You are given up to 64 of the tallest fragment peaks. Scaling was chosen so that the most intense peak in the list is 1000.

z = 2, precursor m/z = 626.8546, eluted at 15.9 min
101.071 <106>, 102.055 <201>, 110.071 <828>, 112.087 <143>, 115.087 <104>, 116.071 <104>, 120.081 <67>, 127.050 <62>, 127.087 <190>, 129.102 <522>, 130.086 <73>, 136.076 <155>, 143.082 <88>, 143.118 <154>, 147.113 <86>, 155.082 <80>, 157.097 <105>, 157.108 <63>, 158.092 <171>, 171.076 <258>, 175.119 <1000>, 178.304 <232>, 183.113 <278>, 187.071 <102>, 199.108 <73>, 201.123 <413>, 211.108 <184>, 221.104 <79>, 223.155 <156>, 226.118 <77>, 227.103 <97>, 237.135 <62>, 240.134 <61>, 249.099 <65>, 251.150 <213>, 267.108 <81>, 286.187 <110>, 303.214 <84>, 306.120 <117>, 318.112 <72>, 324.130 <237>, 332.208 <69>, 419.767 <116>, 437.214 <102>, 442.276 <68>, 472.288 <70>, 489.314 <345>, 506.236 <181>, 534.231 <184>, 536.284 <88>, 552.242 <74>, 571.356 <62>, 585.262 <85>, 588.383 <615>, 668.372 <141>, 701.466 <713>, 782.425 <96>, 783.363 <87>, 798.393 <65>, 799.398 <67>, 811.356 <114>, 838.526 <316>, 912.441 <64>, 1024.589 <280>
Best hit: EVGEHLVSVKR, probability 99%
Modified residues: none
Elemental formula: C54H93N17O17
Neutral mass: 1251.695 Da
Ion assignments:
101.071 <106> = unassigned, 102.055 <201> = a1, 110.071 <828> = immonium H, 112.087 <143> = immonium R-NH3, 115.087 <104> = unassigned, 116.071 <104> = unassigned, 120.081 <67> = unassigned, 127.050 <62> = unassigned, 127.087 <190> = unassigned, 129.102 <522> = int. VG-CO, 130.086 <73> = unassigned, 136.076 <155> = unassigned, 143.082 <88> = unassigned, 143.118 <154> = unassigned, 147.113 <86> = unassigned, 155.082 <80> = unassigned, 157.097 <105> = int. VG, 157.108 <63> = y1-H2O, 158.092 <171> = y1-NH3, 171.076 <258> = unassigned, 175.119 <1000> = y1, 178.304 <232> = unassigned, 183.113 <278> = unassigned, 187.071 <102> = int. GE, 199.108 <73> = unassigned, 201.123 <413> = a2, 211.108 <184> = b2-H2O, 221.104 <79> = unassigned, 223.155 <156> = int. HL-CO, 226.118 <77> = unassigned, 227.103 <97> = unassigned, 237.135 <62> = unassigned, 240.134 <61> = unassigned, 249.099 <65> = int. EH-H2O, 251.150 <213> = int. HL, 267.108 <81> = int. EH, 286.187 <110> = y2-NH3, 303.214 <84> = y2, 306.120 <117> = int. GEH-H2O, 318.112 <72> = unassigned, 324.130 <237> = int. GEH, 332.208 <69> = unassigned, 419.767 <116> = y7²⁺, 437.214 <102> = int. GEHL, 442.276 <68> = unassigned, 472.288 <70> = y4-NH3, 489.314 <345> = y4, 506.236 <181> = unassigned, 534.231 <184> = b5-H2O, 536.284 <88> = unassigned, 552.242 <74> = b5, 571.356 <62> = y5-NH3, 585.262 <85> = unassigned, 588.383 <615> = y5, 668.372 <141> = unassigned, 701.466 <713> = y6, 782.425 <96> = unassigned, 783.363 <87> = unassigned, 798.393 <65> = unassigned, 799.398 <67> = unassigned, 811.356 <114> = unassigned, 838.526 <316> = y7, 912.441 <64> = unassigned, 1024.589 <280> = y9

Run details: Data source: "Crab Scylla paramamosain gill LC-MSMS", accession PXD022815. The biological material was derived from Scylla paramamosain. Proteins were subjected to digestion with trypsin. Peptides were fragmented with HCD and the spectra were recorded on Orbitrap Fusion Lumos.